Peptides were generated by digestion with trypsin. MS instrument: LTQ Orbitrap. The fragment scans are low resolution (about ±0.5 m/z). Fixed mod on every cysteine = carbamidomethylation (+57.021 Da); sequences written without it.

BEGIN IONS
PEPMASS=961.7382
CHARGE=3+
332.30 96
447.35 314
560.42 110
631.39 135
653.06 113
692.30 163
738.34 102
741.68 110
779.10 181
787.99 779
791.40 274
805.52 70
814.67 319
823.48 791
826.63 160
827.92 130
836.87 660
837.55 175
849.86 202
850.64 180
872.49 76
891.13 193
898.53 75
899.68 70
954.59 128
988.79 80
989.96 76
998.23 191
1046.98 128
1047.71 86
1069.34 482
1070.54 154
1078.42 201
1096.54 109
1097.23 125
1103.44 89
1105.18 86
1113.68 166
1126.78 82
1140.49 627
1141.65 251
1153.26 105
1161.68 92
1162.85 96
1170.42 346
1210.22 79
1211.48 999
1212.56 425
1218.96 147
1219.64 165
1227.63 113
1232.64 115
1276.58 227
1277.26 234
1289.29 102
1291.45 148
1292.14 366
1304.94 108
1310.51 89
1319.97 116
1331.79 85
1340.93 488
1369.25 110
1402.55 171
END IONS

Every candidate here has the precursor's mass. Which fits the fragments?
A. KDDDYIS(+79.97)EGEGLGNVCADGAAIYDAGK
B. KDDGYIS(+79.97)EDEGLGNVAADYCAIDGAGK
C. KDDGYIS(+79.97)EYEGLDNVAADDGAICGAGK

The answer is B, KDDGYIS(+79.97)EDEGLGNVAADYCAIDGAGK. How many b and y ions match? 13 for A, 31 for B and 10 for C.

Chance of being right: 99%
Fragment annotation:
* 332.30 = y4+
* 447.35 = y5+
* 560.42 = y6+
* 631.39 = y7+
* 791.40 = y8+
* 1069.34 = y10+
* 1140.49 = y11+
* 1211.48 = y12+
* 1310.51 = y13+
* 741.68 = y15++
* 826.63 = y17++
* 891.13 = y18++
* 1096.54 = y21++
* 1153.26 = y22++
* 692.30 = b6+
* 1103.44 = b9+
* 1402.55 = b12+
* 836.87 = b15++
* 872.49 = b16++
* 1046.98 = b19++
* 1218.96 = b22++
* 1276.58 = b23++
* 1304.94 = b24++
* 1340.93 = b25++
* 1047.71 = y21-H3PO4++
* 653.06 = b12-H3PO4++
* 738.34 = b14-H3PO4++
* 827.92 = b15-H2O++
* 823.48 = b16-H3PO4++
* 998.23 = b19-H3PO4++
* 1078.42 = b20-H3PO4++
* 1113.68 = b21-H3PO4++
* 1170.42 = b22-H3PO4++
* 1210.22 = b22-H2O++
* 1227.63 = b23-H3PO4++
* 1369.25 = b26++ or y26-H2O++
* 1141.65 = y11+ iso1
* 1212.56 = y12+ iso1